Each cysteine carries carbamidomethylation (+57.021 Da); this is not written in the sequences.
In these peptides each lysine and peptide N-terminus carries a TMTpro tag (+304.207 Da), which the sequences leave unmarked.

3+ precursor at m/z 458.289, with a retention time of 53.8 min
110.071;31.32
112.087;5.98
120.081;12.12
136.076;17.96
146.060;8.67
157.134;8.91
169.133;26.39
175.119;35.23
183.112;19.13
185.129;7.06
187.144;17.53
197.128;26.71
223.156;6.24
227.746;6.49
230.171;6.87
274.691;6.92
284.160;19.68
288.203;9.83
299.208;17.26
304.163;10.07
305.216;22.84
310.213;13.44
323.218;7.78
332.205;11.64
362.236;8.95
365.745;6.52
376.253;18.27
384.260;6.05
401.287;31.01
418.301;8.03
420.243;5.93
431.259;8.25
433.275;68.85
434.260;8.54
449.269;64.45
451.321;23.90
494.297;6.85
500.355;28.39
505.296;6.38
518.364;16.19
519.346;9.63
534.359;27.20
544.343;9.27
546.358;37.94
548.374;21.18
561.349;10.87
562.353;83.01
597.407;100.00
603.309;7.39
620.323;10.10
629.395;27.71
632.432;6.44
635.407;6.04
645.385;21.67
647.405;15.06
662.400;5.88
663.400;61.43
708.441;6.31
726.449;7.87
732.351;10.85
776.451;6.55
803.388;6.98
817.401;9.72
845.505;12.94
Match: AGLTEPVLIR
Confidence: confident
Other candidates: none close
Elemental formula: C56[13C]7H110N14[15N]2O17
Calculated monoisotopic mass: 1371.8410 Da
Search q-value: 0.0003
Protein match: ATP-dependent RNA helicase DDX54 (DDX54, Q8TDD1)
Position in protein: 291-300
Species: Homo sapiens
Residues whose order the peaks leave open: none
Matched peaks: 112.09 [R-17 immonium], 175.12 [y(1)], 288.20 [y(2)], 299.21 [y(5)(2+)], 305.22 [intact tag], 310.21 [int. PVL], 376.25 [b(1)], 384.26 [y(3)-17], 401.29 [y(3)], 433.28 [b(2)], 500.36 [y(4)], 518.36 [a(3)], 546.36 [b(3)], 597.41 [y(5)], 629.40 [b(4)-18], 647.41 [b(4)], 708.44 [y(6)-18], 726.45 [y(6)], 776.45 [b(5)]

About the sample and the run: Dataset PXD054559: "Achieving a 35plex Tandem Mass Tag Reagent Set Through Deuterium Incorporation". This sample is of Homo sapiens origin. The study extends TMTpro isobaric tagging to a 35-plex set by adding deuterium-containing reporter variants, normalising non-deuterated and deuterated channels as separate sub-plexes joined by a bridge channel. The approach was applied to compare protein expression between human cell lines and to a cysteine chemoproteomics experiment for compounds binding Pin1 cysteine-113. Experimental condition: material: cells. The digesting enzyme was trypsin. Peptides were fragmented with HCD.